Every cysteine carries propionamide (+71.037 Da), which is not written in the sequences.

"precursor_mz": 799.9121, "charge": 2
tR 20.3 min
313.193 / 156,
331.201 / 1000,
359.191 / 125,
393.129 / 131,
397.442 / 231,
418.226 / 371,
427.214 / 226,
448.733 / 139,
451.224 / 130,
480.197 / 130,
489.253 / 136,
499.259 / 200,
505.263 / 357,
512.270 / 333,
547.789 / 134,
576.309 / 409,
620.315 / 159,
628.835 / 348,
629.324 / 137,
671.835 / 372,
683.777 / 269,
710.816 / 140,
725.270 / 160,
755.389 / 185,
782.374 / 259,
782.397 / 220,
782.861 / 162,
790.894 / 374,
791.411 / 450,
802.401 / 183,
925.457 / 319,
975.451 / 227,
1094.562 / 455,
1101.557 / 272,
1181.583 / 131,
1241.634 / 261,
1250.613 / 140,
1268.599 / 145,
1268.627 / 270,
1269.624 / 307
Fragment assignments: 331.20 = y3+ +PSK, 418.23 = y4+ +S, 505.26 = y5+ +S, 576.31 = y6+ +A, 628.84 = y13++, 499.26 = b5+, 782.37 = b8+ +PGE, 427.21 = b9++ +A, 512.27 = b11++ +AV, 1094.56 = b12+ +A, 547.79 = b12++, 1181.58 = b13+ +S, 1268.63 = b14+ +S, 313.19 = y3-H2O+, 620.32 = y13-NH3++, 755.39 = y16-H2O++, 1250.61 = b14-H2O+, 790.89 = precursor-H2O++, 791.41 = precursor-NH3++, 1269.62 = b14+ isotope
Candidates:
  AAAERPGEAAVASSPSK | 0.99
PTMs: none; Precursor mass error: +2.3 ppm; Backbone bonds with an ion: 8 of 16; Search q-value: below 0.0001; Species: Homo sapiens; Specificity: one end was not made by the enzyme; Stretches of unproven order: A1-E4, P6-E8, A10-V11, P15-K17

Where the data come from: The origin of the sample is Homo sapiens. The sample: material: cerebral cortex; clinical group: Alzheimer disease; extract: sarkosyl-insoluble fraction. Proteins were subjected to digestion with trypsin. The peptides were measured on timsTOF Pro.